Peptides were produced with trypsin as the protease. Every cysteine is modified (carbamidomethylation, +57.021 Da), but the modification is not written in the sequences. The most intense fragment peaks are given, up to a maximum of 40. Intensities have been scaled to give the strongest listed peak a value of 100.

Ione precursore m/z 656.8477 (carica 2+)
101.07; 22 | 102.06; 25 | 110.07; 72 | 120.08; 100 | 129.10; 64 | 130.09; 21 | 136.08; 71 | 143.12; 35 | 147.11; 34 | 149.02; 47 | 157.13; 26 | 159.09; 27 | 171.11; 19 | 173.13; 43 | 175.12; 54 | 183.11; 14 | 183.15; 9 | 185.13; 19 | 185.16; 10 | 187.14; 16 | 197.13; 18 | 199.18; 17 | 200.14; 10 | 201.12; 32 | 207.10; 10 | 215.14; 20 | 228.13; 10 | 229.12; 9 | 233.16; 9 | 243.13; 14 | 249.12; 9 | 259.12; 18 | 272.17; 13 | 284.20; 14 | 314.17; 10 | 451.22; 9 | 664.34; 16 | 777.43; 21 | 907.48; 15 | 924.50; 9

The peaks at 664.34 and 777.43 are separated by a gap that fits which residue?
gap=113.09; residue=leucine or isoleucine (L/I); residue mass=113.08

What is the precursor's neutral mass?
Using (m/z − 1.00728) × 2, the mass is 1311.681 Da.

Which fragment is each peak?
y1 (175.12); y5 (664.34); y6 (777.43); y7 (924.50); b2 (201.12); y7-NH3 (907.48); b2-H2O (183.11); a2 (173.13); Imm-F (120.08)

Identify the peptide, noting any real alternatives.
LSSTFLNFLDR [0.99]

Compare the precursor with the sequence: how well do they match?
The calculated m/z is 656.8484, so the error is -1.1 ppm.

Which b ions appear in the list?
b2.